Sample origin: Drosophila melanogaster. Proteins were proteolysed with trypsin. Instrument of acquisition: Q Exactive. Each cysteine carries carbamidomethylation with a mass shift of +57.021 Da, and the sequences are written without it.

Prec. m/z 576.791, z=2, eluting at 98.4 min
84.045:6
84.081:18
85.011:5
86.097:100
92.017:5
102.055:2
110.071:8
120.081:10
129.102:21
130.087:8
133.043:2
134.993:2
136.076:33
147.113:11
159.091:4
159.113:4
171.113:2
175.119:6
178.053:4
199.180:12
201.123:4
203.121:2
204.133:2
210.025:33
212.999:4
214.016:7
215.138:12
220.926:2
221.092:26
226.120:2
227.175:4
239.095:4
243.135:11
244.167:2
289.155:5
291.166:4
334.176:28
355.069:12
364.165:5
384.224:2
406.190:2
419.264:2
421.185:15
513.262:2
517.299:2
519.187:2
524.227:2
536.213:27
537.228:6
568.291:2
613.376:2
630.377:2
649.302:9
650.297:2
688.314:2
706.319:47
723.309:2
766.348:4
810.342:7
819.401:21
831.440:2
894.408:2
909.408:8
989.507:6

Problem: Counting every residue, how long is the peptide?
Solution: It contains 11 residues.

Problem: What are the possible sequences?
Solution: YGLIGLN[Deamidated]GCGK, 0.99

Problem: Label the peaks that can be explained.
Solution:
147.11: y1+ +K
204.13: y2+ +G
364.17: y3+ +C
421.19: y4+ +G
536.21: y5+ +N[Deamidated]
649.30: y6+ +L
706.32: y7+ +G
819.40: y8+ +I
989.51: y10+ +GL
221.09: b2+ +YG
334.18: b3+ +L
129.10: y1-H2O+
130.09: y1-NH3+
519.19: y5-NH3+
171.11: int(GL)
199.18: int(LI-CO)
227.18: int(LI)
84.08: K-NH3 immonium
86.10: L/I immonium
133.04: C(cam) immonium
136.08: Y immonium